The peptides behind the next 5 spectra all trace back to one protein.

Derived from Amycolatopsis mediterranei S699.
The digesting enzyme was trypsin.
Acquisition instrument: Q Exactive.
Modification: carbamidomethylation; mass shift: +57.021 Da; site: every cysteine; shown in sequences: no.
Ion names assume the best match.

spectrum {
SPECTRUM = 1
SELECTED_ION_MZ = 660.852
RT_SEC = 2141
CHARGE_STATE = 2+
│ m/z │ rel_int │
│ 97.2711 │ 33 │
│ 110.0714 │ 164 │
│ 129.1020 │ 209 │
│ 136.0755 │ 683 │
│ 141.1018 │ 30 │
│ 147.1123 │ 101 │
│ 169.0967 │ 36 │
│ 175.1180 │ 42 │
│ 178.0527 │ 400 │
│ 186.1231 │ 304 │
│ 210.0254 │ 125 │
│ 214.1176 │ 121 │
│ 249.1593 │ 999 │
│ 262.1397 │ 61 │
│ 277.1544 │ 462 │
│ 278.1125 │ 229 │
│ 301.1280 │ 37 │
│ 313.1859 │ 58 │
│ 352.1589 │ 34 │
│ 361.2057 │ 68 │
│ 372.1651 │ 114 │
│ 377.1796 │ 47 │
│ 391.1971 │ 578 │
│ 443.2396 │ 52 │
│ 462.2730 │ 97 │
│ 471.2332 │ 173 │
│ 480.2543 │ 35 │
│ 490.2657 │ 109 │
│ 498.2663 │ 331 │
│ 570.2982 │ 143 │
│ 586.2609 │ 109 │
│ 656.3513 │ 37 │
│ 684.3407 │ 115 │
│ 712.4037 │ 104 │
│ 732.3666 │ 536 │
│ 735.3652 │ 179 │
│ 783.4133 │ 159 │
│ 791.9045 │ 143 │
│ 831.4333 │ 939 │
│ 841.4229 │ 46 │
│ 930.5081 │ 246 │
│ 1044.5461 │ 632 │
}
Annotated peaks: {"147.1123": "y1", "262.1397": "y2", "361.2057": "y3", "498.2663": "y4", "732.3666": "y6", "831.4333": "y7", "930.5081": "y8", "1044.5461": "y9", "277.1544": "b2", "391.1971": "b3", "490.2657": "b4", "129.1020": "y1-H2O", "480.2543": "y4-H2O", "249.1593": "a2", "462.2730": "a4", "186.1231": "internal NV-CO", "214.1176": "internal NV", "278.1125": "internal YN", "301.1280": "internal YH", "313.1859": "internal NVV", "352.1589": "internal HVD", "372.1651": "internal AYH", "377.1796": "internal YNV", "471.2332": "internal VAYH", "110.0714": "imm. H", "136.0755": "imm. Y"}
Best candidate: LYNVVAYHVDK
Probability: 99%

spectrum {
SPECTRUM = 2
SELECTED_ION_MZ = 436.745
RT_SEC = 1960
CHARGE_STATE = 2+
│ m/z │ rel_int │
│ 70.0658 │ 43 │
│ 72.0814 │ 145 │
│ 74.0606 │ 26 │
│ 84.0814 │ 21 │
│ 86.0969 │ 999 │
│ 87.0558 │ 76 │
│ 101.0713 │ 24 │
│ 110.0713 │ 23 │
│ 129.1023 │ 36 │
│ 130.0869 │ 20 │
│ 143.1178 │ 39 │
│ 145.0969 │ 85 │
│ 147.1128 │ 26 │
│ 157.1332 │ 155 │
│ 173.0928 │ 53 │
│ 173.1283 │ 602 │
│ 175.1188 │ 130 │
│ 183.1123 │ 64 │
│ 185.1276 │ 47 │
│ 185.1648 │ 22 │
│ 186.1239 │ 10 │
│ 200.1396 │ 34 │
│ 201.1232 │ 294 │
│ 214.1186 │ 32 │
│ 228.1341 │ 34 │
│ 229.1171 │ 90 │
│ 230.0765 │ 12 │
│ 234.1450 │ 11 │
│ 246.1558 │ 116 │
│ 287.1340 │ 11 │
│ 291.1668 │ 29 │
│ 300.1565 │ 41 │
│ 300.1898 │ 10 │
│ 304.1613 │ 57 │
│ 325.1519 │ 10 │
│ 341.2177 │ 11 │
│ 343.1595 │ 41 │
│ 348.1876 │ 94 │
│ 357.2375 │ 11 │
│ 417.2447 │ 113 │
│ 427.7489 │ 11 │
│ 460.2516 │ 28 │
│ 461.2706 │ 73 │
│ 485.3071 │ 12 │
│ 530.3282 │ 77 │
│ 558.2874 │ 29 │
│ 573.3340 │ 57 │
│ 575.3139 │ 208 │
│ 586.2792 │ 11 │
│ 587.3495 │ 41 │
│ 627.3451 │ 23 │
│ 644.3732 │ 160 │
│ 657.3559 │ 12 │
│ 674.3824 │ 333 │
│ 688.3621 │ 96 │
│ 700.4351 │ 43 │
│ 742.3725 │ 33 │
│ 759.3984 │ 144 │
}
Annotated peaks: {"175.1188": "y1", "246.1558": "y2", "460.2516": "y4", "573.3340": "y5", "688.3621": "y6", "759.3984": "y7", "185.1276": "b2", "300.1565": "b3", "742.3725": "y7-NH3", "157.1332": "a2", "72.0814": "imm. V", "86.0969": "imm. L/I"}
Best candidate: IADLVDAR
Probability: 95%
Looks chimeric with: LDNLIER, charge 2, m/z 436.75; its peaks: b2 229.1171, y2 304.1613, b3 343.1595, y3 417.2447, y4 530.3282, y5 644.3732

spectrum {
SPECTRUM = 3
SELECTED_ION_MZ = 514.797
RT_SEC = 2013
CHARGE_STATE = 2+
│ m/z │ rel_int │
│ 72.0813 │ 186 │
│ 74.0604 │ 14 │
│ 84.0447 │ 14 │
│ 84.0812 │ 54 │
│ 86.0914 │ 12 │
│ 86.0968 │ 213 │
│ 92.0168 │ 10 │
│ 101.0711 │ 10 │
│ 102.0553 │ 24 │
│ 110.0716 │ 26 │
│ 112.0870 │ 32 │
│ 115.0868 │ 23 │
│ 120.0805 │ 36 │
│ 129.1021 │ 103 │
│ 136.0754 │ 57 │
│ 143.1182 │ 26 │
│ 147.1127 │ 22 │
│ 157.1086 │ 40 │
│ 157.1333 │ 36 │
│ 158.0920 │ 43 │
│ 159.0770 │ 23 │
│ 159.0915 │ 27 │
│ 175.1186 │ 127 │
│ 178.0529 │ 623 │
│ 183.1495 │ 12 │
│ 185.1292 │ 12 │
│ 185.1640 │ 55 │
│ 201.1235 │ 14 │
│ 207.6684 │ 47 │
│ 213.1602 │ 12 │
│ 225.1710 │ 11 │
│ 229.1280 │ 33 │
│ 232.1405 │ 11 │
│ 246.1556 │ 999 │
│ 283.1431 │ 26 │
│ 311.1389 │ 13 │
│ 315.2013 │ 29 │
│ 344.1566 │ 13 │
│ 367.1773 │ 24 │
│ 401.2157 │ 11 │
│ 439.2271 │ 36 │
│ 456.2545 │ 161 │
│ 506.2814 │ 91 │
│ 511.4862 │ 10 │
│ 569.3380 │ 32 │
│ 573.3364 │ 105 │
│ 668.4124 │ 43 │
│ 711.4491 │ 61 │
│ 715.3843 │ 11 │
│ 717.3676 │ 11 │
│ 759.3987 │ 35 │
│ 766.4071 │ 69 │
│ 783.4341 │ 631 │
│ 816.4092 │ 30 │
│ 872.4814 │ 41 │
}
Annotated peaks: {"175.1186": "y1", "246.1556": "y2", "573.3364": "y5", "759.3987": "y7", "872.4814": "y8", "456.2545": "b4", "569.3380": "b5", "668.4124": "b6", "783.4341": "b7", "157.1086": "y1-H2O", "158.0920": "y1-NH3", "229.1280": "y2-NH3", "344.1566": "y3-NH3", "439.2271": "b4-NH3", "766.4071": "b7-NH3", "506.2814": "prec-NH3^2", "157.1333": "internal IA-CO", "185.1292": "internal IA", "185.1640": "internal LV-CO", "213.1602": "internal LV", "72.0813": "imm. V", "86.0968": "imm. L/I", "112.0870": "imm. R-NH3"}
Best candidate: RIADLVDAR
Probability: 99%

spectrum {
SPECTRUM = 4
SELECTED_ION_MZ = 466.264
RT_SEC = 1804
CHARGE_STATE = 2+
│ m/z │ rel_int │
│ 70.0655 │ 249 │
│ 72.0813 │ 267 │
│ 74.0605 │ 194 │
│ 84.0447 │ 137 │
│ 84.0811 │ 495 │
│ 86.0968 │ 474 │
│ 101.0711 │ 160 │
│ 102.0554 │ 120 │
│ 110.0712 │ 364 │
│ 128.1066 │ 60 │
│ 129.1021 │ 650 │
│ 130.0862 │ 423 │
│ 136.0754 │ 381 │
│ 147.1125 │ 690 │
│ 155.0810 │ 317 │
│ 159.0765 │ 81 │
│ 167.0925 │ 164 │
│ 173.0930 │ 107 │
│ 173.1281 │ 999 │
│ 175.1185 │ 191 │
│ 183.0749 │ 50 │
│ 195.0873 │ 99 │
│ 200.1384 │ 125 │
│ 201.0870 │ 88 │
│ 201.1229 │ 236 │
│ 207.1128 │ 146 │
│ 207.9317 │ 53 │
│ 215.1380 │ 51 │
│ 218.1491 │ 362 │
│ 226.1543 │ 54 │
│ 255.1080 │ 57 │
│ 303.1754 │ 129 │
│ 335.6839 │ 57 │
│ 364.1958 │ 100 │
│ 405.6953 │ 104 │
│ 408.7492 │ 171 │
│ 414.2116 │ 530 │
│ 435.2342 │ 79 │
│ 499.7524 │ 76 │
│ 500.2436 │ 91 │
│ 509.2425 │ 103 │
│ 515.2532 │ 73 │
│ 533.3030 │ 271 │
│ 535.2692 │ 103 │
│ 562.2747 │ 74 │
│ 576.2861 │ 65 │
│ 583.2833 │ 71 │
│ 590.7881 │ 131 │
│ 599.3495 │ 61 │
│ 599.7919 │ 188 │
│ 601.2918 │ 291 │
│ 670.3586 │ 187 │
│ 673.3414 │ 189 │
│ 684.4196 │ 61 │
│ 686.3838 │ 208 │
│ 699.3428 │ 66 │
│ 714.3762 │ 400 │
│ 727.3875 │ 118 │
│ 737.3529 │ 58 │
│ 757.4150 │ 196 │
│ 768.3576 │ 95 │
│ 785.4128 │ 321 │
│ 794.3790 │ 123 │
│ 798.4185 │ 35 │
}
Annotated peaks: {"147.1125": "y1", "218.1491": "y2", "408.7492": "y7^2", "500.2436": "b4", "601.2918": "b5", "714.3762": "b6", "785.4128": "b7", "129.1021": "y1-H2O", "130.0862": "y1-NH3", "200.1384": "y2-H2O", "201.1229": "y2-NH3", "255.1080": "b2-NH3", "583.2833": "b5-H2O", "686.3838": "a6", "757.4150": "a7", "72.0813": "imm. V", "74.0605": "imm. T", "84.0447": "imm. E-H2O", "84.0811": "imm. K-NH3", "86.0968": "imm. L/I", "102.0554": "imm. E"}
Best candidate: DRVETLAK
Probability: 99%

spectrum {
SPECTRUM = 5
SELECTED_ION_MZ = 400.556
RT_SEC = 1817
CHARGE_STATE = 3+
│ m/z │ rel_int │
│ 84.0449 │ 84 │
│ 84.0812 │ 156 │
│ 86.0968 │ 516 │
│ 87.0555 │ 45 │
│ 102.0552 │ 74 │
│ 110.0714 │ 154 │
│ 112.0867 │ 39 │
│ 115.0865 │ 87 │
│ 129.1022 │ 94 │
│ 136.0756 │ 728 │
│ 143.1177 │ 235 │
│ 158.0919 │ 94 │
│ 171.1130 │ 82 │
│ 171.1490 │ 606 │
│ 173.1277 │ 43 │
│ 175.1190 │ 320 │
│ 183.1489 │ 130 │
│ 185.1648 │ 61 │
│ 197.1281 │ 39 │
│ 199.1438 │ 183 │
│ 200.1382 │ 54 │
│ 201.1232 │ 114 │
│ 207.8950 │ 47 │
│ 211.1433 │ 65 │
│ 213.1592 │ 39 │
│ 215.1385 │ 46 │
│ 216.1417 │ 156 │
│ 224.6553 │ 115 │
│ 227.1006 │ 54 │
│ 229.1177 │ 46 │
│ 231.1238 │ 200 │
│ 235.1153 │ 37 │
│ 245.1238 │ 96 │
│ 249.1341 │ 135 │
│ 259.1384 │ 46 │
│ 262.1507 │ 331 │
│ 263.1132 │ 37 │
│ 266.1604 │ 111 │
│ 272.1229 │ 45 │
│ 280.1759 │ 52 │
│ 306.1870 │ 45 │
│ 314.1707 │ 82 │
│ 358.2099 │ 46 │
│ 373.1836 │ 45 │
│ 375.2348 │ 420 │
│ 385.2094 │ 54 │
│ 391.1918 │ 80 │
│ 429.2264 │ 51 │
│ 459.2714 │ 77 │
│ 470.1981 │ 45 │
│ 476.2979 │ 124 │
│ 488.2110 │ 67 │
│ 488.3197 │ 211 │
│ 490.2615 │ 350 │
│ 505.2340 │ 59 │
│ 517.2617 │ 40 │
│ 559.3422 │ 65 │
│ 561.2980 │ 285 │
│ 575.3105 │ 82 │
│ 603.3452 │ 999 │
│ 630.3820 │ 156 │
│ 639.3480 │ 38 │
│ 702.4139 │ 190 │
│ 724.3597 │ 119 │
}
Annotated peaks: {"175.1190": "y1", "262.1507": "y2", "375.2348": "y3", "490.2615": "y4", "561.2980": "y5", "724.3597": "y6", "266.1604": "b2", "476.2979": "b4", "158.0919": "y1-NH3", "245.1238": "y2-NH3", "358.2099": "y3-NH3", "249.1341": "b2-NH3", "459.2714": "b4-NH3", "173.1277": "internal LS-CO", "183.1489": "internal PL-CO", "201.1232": "internal LS", "211.1433": "internal PL", "229.1177": "internal DL", "84.0812": "imm. K-NH3", "86.0968": "imm. L/I", "110.0714": "imm. H", "112.0867": "imm. R-NH3", "136.0756": "imm. Y"}
Best candidate: KHPLYADLSR
Probability: 99%

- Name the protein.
  Serine hydroxymethyltransferase (glyA, A0A9R0U773).

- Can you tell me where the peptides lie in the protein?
  LYNVVAYHVDK (139-149), RIADLVDAR (189-197), IADLVDAR (190-197), DRVETLAK (407-414), KHPLYADLSR (415-424).

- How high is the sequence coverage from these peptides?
  Residue count: 38 covered of 424 total (9%).